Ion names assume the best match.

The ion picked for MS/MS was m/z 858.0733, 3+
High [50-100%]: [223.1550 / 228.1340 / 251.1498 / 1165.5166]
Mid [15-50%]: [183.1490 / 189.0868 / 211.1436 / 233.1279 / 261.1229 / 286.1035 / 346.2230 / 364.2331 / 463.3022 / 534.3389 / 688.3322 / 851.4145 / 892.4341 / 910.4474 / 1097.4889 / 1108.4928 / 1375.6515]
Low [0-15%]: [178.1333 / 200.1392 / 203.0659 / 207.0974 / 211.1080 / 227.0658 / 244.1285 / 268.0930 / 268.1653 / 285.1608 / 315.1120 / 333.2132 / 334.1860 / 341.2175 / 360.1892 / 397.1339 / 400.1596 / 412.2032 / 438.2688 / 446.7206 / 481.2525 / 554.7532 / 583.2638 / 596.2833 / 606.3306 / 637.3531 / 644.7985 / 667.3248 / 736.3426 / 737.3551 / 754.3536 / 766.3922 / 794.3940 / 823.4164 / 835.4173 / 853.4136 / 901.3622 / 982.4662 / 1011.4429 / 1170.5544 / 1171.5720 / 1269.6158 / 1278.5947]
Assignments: 207.0974 y2 +ST; 251.1498 b2 +HI; 364.2331 b3 +I; 463.3022 b4 +V; 534.3389 b5 +A; 637.3531 b6 +C; 766.3922 b7 +E; 823.4164 b8 +G; 412.2032 b8 2+; 910.4474 b9 +S; 1170.5544 b11 +PY; 1269.6158 b12 +V; 189.0868 y2-H2O; 346.2230 b3-H2O; 892.4341 b9-H2O; 446.7206 b9-H2O 2+; 223.1550 a2; 334.1860 internal-PVH; 360.1892 internal-PYV; 400.1596 internal-HFD; 481.2525 internal-PVHF; 596.2833 internal-PVHFD
Best candidate: HIIVACEGSPYVPVHFDASVEDST (0.90)
Modified residues: none; Theoretical neutral mass: 2571.1952 Da; Precursor error: +1.1 ppm; Matched intensity: 38%; Cleavages seen: 11 of 23; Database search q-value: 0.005; Source protein: Ribonuclease pancreatic (RNASE1, P07998); Organism: Homo sapiens; Order not shown by the fragments: H1-I2, P10-Y11, P13-D22, S23-T24

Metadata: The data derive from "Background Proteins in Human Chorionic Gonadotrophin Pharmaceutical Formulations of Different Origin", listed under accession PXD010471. Material from Homo sapiens was analysed. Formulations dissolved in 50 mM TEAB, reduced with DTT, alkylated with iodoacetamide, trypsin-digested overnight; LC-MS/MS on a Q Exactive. Peptides were generated by digestion with trypsin. Acquired on Q Exactive with HCD.